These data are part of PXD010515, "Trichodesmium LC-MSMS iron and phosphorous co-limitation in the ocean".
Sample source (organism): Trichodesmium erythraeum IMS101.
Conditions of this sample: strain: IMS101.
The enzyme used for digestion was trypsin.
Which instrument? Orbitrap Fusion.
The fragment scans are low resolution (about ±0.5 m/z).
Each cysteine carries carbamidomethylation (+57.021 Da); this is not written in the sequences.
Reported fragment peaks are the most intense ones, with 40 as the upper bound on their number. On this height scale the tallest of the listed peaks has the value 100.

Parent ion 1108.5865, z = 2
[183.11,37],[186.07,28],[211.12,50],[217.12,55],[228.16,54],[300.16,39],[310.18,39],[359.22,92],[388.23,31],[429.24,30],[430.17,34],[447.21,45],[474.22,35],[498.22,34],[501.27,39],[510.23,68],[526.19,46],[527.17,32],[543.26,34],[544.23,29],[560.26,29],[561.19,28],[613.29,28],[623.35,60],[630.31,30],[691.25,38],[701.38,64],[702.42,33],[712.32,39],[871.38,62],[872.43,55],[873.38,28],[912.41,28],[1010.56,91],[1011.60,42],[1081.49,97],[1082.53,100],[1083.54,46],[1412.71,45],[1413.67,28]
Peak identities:
217.12	a2
359.22	b3
388.23	y3
430.17	b4
501.27	y4
526.19	b5-H2O
544.23	b5
613.29	y5-NH3
630.31	y5
691.25	b6
701.38	y6
702.42	y6 isotope
1010.56	y9
1011.60	y9 isotope
1412.71	y13
1413.67	y13 isotope
ID: MINANFLADTDPLVAEIIQK
Probability: 0.99
Calculated monoisotopic mass: 2215.1559 Da | Precursor mass error: +1.2 ppm | Explained intensity: 40% | Cleavages seen: 10 of 19 | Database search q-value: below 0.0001 | Source protein: Serine hydroxymethyltransferase (glyA, Q111H1) | Residues: 1-20 | Order not fixed by the main ion series: M1-N3, A8-D11, P12-V14, I18-K20